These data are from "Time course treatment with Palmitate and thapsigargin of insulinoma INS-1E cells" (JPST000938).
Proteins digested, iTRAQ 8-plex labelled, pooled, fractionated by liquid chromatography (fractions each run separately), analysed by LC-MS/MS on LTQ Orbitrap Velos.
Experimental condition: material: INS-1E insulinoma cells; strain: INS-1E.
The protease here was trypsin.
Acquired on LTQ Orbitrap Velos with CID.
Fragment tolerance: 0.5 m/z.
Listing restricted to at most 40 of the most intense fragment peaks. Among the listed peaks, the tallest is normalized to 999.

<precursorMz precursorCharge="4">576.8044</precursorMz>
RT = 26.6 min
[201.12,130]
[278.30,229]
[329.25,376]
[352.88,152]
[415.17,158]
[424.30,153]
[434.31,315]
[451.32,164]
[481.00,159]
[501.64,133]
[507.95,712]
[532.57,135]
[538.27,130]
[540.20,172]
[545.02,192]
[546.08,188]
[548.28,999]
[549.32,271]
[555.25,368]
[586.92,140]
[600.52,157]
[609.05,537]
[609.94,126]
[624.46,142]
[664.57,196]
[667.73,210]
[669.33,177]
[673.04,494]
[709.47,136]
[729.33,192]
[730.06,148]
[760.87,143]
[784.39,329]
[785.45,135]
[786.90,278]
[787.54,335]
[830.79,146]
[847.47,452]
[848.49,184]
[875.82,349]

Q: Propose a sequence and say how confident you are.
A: (+304.21)-ENPSDLQK(+304.21)DNPEGPR (99%)

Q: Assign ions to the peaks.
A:
278.30	y_5++
329.25	y_3
434.31	b_1
538.27	y_5-NH3
545.02	b_7++
548.28	b_2
549.32	b_2 isotope
555.25	y_5
609.05	y_8++
624.46	y_14+++
669.33	y_6
673.04	y_9++
729.33	y_10++
760.87	b_8++
784.39	y_7
785.45	y_7 isotope
786.90	y_11++
830.79	y_12++
847.47	b_5
848.49	b_5 isotope
875.82	b_10++

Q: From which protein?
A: MIA SH3 domain ER export factor 3 (Mia3, A0ABK0LMS4, Rattus norvegicus), residues 835 to 849; the same sequence is also encoded elsewhere (other genes: 1).

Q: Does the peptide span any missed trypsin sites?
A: It contains 1, located after K8.